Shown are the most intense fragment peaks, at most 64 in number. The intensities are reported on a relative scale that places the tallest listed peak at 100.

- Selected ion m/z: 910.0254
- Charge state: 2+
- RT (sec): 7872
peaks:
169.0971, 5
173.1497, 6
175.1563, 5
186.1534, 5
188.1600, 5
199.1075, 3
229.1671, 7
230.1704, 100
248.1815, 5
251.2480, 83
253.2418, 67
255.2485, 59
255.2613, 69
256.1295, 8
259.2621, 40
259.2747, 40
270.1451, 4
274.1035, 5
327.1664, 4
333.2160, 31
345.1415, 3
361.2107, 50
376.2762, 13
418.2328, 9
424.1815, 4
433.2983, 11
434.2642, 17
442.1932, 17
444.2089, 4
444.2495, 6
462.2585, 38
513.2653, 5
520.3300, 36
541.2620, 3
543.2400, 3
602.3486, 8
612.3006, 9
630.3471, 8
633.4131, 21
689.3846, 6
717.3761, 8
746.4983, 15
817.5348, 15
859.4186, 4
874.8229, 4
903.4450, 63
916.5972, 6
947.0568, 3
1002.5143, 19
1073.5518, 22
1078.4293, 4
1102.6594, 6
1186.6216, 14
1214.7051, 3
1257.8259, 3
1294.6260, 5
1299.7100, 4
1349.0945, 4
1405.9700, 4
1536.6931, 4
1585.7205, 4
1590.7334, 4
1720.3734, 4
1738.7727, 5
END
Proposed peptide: [TMT6plex]-MTPASADVALISGK[TMT6plex]
Chance of being right: 99%
PTMs: a TMT 6/10/11-plex tag on the N-terminus and a TMT 6/10/11-plex tag on K14
Molecular formula: C74[13C]8H141N17[15N]2O24S
Monoisotopic mass: 1818.0327 Da
Error: +2.0 ppm
Bond coverage: 11 of 13
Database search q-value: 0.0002
Species: Mytilus galloprovincialis
Measured neutral mass: 1818.036 Da
Matched peaks:
  230.1704 cleaved tag
  903.4450 b7
  361.2107 b1
  462.2585 b2
  520.3300 y3
  333.2160 a1
  1073.5518 b9
  633.4131 y4
  1002.5143 b8
  434.2642 a2
  442.1932 internal PASAD
  746.4983 y5
  817.5348 y6
  376.2762 y1
  433.2983 y2
  717.3761 b5
  630.3471 b4
  256.1295 internal PAS
  1102.6594 y9
  916.5972 y7
  444.2495 b2-H2O
  689.3846 a5
  274.1035 internal SAD
  327.1664 internal PASA
  270.1451 internal TPA
  1299.7100 b11
  541.2620 internal PASADV
  345.1415 internal ASAD

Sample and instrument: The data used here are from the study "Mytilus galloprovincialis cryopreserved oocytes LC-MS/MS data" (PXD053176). Organism(s): Mytilus galloprovincialis. Recorded for this sample: material: oocytes; multiplexed conditions: seawater control, DMSO 1.5 M, ethylene glycol 1.5 M, each cryoprotectant with flash freezing or monitored slow freezing; fraction: 6. Enzymatic digestion was performed using trypsin. The spectra were recorded on LTQ Orbitrap Elite.